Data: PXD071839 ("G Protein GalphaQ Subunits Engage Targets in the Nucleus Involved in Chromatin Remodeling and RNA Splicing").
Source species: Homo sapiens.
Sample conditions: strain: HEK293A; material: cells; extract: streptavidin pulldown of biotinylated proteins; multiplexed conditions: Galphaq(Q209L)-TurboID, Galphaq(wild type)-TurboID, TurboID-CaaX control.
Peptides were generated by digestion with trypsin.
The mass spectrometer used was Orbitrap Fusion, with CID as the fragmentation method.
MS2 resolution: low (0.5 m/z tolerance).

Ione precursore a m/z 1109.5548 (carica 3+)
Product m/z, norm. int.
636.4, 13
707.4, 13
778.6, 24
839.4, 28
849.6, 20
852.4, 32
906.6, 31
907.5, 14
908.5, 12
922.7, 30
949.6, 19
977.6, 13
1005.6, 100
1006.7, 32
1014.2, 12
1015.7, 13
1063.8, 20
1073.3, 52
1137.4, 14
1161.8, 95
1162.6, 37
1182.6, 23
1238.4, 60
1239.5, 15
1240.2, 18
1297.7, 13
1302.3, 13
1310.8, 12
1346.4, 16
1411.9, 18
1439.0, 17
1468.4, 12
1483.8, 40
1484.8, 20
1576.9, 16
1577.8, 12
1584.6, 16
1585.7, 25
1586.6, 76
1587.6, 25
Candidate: [TMTpro]-SIMAAAGVPVVEGYH[Carbamidomethyl]GEDQSDQC[Carbamidomethyl]LK[TMTpro]
Confidence: 75%
Precursor neutral mass: 3325.643 Da
Annotation:
636.4 → b3
707.4 → b4
778.6 → b5
839.4 → y11^2
849.6 → b6
852.4 → y4
906.6 → b7
907.5 → b7+i
922.7 → b15^2
949.6 → y13^2 or y5-H2O
977.6 → a8
1005.6 → b8
1006.7 → b8+i
1014.2 → y14^2
1015.7 → b17^2
1063.8 → y15^2
1073.3 → b18^2
1137.4 → b19^2
1161.8 → y17^2
1182.6 → y7
1238.4 → b21^2
1297.7 → y8
1310.8 → y21^2
1346.4 → y22^2
1411.9 → y23^2
1439.0 → b24^2
1468.4 → y24^2
1483.8 → y10
1484.8 → y10+i